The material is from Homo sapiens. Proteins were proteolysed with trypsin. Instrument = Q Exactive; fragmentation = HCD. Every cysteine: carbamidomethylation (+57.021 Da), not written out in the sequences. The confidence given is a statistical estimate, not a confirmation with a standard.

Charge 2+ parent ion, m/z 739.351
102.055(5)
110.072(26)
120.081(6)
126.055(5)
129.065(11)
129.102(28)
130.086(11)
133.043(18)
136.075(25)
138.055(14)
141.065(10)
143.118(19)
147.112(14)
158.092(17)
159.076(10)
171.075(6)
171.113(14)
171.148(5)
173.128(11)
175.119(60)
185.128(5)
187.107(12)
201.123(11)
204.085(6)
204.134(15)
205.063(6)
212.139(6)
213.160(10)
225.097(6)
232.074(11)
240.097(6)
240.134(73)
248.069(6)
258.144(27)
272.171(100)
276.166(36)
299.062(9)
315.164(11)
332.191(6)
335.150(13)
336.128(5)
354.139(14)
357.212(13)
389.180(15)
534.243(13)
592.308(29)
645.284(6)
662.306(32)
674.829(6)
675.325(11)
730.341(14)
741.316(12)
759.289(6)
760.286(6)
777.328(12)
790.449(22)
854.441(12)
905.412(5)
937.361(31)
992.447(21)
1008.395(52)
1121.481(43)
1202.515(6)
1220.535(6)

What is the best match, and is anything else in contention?
#1 GTVVLACDQAQCR, almost certain, 99%

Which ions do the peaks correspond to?
C(cam) immonium: 133.043
b2-H2O: 141.065
y1-NH3: 158.092
b2: 159.076
int. TV-CO: 173.128
y1: 175.119
int. LA: 185.128
int. TV: 201.123
int. VL: 213.160
int. AC: 232.074
b3-H2O: 240.134
b3: 258.144
y2: 335.150
b4: 357.212
y4: 534.243
y5: 662.306
prec-H2O²⁺: 730.341
y6: 777.328
y7: 937.361
y8: 1008.395
y9: 1121.481

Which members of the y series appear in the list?
y1, y2, y4, y5, y6, y7, y8 and y9.

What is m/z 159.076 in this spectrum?
m/z: 159.076 | Ion: b2 | Description: the first 2 residues (GT), charge 1+

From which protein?
Carboxypeptidase N subunit 2 (CPN2, P22792), residues 488 to 500.

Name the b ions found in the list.
b2, b3 and b4.